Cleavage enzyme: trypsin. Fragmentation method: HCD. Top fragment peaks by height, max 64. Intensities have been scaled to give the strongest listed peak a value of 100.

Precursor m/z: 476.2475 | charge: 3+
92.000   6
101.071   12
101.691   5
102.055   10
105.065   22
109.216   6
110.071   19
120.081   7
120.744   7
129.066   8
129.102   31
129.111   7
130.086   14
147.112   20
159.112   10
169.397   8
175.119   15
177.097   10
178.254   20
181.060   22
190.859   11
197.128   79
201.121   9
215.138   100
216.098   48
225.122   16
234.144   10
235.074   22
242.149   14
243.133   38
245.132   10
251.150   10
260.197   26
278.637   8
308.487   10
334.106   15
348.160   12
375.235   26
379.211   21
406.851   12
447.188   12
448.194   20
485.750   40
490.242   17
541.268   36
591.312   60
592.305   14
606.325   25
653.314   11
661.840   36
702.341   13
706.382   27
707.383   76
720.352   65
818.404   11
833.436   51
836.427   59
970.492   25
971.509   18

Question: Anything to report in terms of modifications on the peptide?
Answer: No.

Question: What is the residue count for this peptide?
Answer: A total of 12 residues.

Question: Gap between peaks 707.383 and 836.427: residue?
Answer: Here the gap is 129.044, a match for glutamate (E) with its residue mass of 129.043.

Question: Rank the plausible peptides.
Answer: SQLQHIESEISR 0.99

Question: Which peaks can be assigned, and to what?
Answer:
| m/z | ion |
|---|---|
| 175.119 | y1 |
| 375.235 | y3 |
| 591.312 | y5 |
| 720.352 | y6 |
| 833.436 | y7 |
| 970.492 | y8 |
| 485.750 | y8++ |
| 606.325 | y10++ |
| 216.098 | b2 |
| 707.383 | b6 |
| 836.427 | b7 |
| 702.341 | y6-H2O |
| 541.268 | y9-NH3++ |
| 661.840 | y11-NH3++ |
| 201.121 | internal IS |
| 215.138 | internal IE-CO |
| 225.122 | internal IE-H2O |
| 242.149 | internal QL |
| 243.133 | internal IE |
| 251.150 | internal HI |
| 379.211 | internal LQH |
| 101.071 | Imm-Q |
| 102.055 | Imm-E |
| 110.071 | Imm-H |

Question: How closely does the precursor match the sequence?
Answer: The deviation from the calculated m/z of 476.2477 is -0.4 ppm.

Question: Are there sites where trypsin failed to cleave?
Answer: No site was missed.